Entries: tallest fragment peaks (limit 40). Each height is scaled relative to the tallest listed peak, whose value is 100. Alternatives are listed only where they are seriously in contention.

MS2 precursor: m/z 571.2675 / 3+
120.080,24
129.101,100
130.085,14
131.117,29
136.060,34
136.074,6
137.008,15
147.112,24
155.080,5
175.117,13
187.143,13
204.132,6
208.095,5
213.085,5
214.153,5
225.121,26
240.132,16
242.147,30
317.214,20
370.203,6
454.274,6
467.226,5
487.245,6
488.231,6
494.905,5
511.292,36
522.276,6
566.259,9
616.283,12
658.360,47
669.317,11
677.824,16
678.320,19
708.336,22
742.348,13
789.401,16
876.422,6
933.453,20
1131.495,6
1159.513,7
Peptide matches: {"IQQLS[Phospho]EGSMFGHGLK": "99%"}
Mods: phosphorylation on S5; Elemental formula: C71H115N20O25PS; Theoretical neutral mass: 1710.7801 Da; Matched intensity: 60%; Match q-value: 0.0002; Order taken from the database: I1-Q2, L4-E6, G13-L14
Fragment annotation: 120.080 is imm F, 129.101 is y1-H2O, 130.085 is y1-NH3, 147.112 is y1, 214.153 is a2, 225.121 is b2-NH3, 242.147 is b2, 317.214 is y3, 370.203 is b3, 454.274 is y4, 467.226 is y9 2+, 511.292 is y5, 566.259 is y11-H3PO4 2+, 658.360 is y6, 789.401 is y7, 876.422 is y8, 933.453 is y9, 1131.495 is y11-H3PO4

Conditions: Organisms in this study: Macaca mulatta and Rattus norvegicus. Experimental condition: material: dorsolateral prefrontal cortex; time: 25.3 years of age; age group: aged; extract: heat-stable fraction, TiO2 phosphopeptide enrichment. Proteins were digested with trypsin. Instrument = Q Exactive.